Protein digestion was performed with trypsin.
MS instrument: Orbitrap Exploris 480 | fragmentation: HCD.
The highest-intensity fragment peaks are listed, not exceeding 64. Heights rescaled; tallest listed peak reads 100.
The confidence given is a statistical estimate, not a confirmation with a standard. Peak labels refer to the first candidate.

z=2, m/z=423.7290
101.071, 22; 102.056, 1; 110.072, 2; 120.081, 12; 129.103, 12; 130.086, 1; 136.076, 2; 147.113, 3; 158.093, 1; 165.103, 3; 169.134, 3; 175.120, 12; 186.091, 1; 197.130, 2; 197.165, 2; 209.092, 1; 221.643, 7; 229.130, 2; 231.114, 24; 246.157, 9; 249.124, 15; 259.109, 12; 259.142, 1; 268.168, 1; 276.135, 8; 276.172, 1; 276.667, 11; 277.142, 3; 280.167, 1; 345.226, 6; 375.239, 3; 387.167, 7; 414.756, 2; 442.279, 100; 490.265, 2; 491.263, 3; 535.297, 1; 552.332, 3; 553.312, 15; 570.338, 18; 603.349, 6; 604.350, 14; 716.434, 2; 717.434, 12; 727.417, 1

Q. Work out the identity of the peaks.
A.
imm. Q 101.07
a1 102.06
imm. F 120.08
y1-NH3 158.09
internal-PV-CO 169.13
y1 175.12
internal-PV 197.13
y4 2+ 221.64
y2-NH3 229.13
y2 246.16
a2 249.12
b2-H2O 259.11
internal-PVA 268.17
internal-FQ 276.14
y3 345.23
b3-H2O 387.17
y4 442.28
y5-NH3 553.31
y5 570.34

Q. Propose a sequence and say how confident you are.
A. {"EFQPVAR": "99%"}

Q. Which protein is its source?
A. histidine kinase (DVU_0013, Q72G47, Nitratidesulfovibrio vulgaris), residues 455 to 461.